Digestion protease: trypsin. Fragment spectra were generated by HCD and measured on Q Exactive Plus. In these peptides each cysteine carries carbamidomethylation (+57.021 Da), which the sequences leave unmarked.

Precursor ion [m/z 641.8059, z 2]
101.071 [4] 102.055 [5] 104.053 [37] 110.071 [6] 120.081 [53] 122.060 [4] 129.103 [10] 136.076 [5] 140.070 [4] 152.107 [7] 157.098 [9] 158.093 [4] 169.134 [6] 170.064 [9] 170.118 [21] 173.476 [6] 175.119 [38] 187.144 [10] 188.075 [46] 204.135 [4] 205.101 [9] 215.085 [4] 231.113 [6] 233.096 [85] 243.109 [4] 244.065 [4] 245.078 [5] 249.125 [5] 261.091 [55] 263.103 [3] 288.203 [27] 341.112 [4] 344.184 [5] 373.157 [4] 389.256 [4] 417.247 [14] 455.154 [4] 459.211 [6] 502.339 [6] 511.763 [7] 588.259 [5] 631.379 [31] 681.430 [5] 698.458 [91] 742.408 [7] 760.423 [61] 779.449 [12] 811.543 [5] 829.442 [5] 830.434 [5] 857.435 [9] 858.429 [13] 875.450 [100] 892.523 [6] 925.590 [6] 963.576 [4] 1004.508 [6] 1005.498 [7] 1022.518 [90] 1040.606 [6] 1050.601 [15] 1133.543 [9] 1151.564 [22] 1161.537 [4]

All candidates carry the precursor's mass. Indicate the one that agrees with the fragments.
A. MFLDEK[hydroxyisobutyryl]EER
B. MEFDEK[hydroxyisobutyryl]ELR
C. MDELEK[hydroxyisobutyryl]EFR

B, peptide MEFDEK[hydroxyisobutyryl]ELR. b and y ions matched: 3 for A, 10 for B and 2 for C.

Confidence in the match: 0.90
Interpreted peaks: 175.119: y1 +R, 288.203: y2 +L, 417.247: y3 +E, 631.379: y4 +K[hydroxyisobutyryl], 760.423: y5 +E, 875.450: y6 +D, 1022.518: y7 +F, 511.763: y7^2, 1151.564: y8 +E, 261.091: b2 +ME, 158.093: y1-NH3, 742.408: y5-H2O, 857.435: y6-H2O, 858.429: y6-NH3, 1004.508: y7-H2O, 1005.498: y7-NH3, 1133.543: y8-H2O, 233.096: a2, 245.078: int. DE, 263.103: int. FD, 344.184: int. EK[hydroxyisobutyryl], 459.211: int. DEK[hydroxyisobutyryl], 102.055: imm E, 104.053: imm M, 120.081: imm F